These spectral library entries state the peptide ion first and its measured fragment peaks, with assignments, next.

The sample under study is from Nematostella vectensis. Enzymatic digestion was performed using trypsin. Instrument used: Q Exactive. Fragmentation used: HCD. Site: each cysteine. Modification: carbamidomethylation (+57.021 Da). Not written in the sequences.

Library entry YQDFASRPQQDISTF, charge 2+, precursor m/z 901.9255
1536.705	15 [b13]
1515.736	6
1512.710	16
1511.729	23 [y13]
1450.669	15
1449.690	35 [b12]
1396.684	6 [y12]
1336.594	44 [b11]
1314.701	25
1249.621	16 [y11]
1221.576	5 [b10]
1178.606	23
1046.467	6
1045.478	15
912.455	7
885.429	8
884.443	18
868.393	33 [b7]
813.359	5
783.378	6
669.314	15
668.804	21 [b11++]
600.315	7
518.297	8
490.300	5
488.272	16
469.207	16 [PQQD internal]
419.231	28
415.219	20
407.158	36 [b3]
391.236	7
357.180	6 [QDI internal]
318.146	18
306.145	36 [FAS internal]
297.126	6
292.130	49 [b2]
286.157	7
275.104	18 [b2-NH3]
272.170	5
267.134	39 [y2]
267.109	5
260.108	14
249.125	6 [y2-H2O]
244.095	13 [QD internal]
243.134	5
242.150	7
240.134	6
229.156	6
229.119	6 [DI internal]
227.102	6
226.120	8 [PQ internal]
221.129	5
213.161	5
201.124	13 [IS internal]
199.181	5
189.088	41 [ST internal]
181.098	30
175.120	5
166.087	28 [y1]
161.092	17 [ST-CO internal]
159.092	5
143.082	7
136.076	100 [Imm-Y]
129.103	21
Conf.: 99%